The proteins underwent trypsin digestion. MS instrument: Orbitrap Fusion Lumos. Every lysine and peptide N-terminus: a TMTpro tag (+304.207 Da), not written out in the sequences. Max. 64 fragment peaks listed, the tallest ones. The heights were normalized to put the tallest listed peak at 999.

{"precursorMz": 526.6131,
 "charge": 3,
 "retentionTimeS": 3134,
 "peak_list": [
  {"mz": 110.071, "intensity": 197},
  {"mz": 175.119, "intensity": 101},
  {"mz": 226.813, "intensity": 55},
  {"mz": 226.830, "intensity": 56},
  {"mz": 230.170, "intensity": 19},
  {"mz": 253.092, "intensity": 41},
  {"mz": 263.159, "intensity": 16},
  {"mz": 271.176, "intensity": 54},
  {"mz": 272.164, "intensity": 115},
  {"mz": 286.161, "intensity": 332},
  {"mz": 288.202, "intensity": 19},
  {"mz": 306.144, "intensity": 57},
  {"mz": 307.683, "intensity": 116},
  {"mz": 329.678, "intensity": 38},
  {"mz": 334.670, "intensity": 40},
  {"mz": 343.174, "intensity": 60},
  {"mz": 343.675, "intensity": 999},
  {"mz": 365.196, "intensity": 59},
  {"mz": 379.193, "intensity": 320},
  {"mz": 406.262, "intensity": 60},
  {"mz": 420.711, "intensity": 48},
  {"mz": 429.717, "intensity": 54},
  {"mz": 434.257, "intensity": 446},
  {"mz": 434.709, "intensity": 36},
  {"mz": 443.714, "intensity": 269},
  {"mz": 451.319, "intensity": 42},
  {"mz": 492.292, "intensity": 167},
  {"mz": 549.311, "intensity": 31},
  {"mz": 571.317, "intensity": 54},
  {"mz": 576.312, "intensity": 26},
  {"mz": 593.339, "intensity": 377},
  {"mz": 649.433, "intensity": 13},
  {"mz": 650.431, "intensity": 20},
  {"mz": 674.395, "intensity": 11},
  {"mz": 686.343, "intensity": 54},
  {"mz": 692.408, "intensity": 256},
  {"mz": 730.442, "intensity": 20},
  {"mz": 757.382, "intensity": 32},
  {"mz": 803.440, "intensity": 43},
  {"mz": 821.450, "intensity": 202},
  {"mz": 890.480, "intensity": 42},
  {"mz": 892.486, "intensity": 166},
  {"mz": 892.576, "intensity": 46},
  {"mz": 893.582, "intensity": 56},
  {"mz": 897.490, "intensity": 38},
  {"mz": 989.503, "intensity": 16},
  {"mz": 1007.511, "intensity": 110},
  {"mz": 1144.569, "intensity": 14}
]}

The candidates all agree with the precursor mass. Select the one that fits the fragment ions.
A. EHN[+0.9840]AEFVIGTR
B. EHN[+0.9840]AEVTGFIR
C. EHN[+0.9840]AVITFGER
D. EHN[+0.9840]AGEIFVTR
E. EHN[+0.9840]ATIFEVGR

Answer: B (EHN[+0.9840]AEVTGFIR). Matched b and y ions: 14 for A, 17 for B, 12 for C, 12 for D and 13 for E.

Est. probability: 0.99
Peaks accounted for:
imm(H) 110.071
y_1 175.119
int HN[+0.9840] 253.092
y_2-NH3 271.176
b_2++ 286.161
y_2 288.202
int TGF 306.144
b_3-H2O++ 334.670
b_3++ 343.675
b_4++ 379.193
a_1 406.262
b_1 434.257
b_5-H2O++ 434.709
b_5++ 443.714
y_4 492.292
b_2 571.317
y_5-NH3 576.312
y_5 593.339
y_6-H2O 674.395
b_3 686.343
y_6 692.408
b_4 757.382
y_7-H2O 803.440
y_7 821.450
y_8 892.486
y_9-H2O 989.503
y_9 1007.511
y_10 1144.569